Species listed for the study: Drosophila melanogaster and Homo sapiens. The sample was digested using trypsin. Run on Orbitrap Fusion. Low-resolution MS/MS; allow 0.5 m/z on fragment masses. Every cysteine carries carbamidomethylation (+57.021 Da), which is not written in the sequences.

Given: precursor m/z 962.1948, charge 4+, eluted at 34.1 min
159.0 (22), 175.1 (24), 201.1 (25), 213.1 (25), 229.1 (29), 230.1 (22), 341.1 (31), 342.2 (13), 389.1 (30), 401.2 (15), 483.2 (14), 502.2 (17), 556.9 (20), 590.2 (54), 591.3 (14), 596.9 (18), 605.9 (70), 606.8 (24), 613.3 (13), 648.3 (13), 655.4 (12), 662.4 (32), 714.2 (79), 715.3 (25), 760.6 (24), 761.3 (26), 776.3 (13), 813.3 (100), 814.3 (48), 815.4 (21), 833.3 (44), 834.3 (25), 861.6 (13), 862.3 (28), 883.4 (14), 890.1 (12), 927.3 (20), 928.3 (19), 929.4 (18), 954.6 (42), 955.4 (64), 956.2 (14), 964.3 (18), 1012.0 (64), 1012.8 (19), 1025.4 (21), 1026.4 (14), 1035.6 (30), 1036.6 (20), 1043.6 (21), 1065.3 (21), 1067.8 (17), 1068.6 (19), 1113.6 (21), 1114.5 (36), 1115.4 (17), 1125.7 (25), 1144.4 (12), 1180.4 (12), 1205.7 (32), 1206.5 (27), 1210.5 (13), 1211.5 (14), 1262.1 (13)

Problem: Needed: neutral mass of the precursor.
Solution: 3844.750 Da = 4 × (m/z − 1.00728).

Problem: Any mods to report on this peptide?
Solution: No modification to report.

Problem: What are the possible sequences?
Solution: IMRPTDVPDQGLLCDLLWSDPDKDTMGWGENDR (confidence 99%)

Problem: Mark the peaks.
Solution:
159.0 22 imm(W)
175.1 24 y_1
201.1 25 b_3²⁺
213.1 25 none
229.1 29 none
230.1 22 none
341.1 31 none
342.2 13 none
389.1 30 none
401.2 15 b_3
483.2 14 none
502.2 17 none
556.9 20 none
590.2 54 y_5
591.3 14 y_5 isotope
596.9 18 none
605.9 70 b_11²⁺
606.8 24 none
613.3 13 none
648.3 13 none
655.4 12 none
662.4 32 b_12²⁺
714.2 79 b_6
715.3 25 b_6 isotope
760.6 24 none
761.3 26 none
776.3 13 y_6
813.3 100 b_7
814.3 48 b_7 isotope
815.4 21 none
833.3 44 y_7
834.3 25 y_7 isotope
861.6 13 none
862.3 28 none
883.4 14 none
890.1 12 none
927.3 20 none
928.3 19 none
929.4 18 none
954.6 42 none
955.4 64 y_16²⁺
956.2 14 none
964.3 18 y_8
1012.0 64 none
1012.8 19 none
1025.4 21 b_9
1026.4 14 b_9 isotope
1035.6 30 none
1036.6 20 none
1043.6 21 none
1065.3 21 y_9
1067.8 17 y_18²⁺
1068.6 19 none
1113.6 21 none
1114.5 36 none
1115.4 17 none
1125.7 25 y_19²⁺
1144.4 12 none
1180.4 12 y_10
1205.7 32 y_20²⁺
1206.5 27 none
1210.5 13 b_11
1211.5 14 none
1262.1 13 y_21²⁺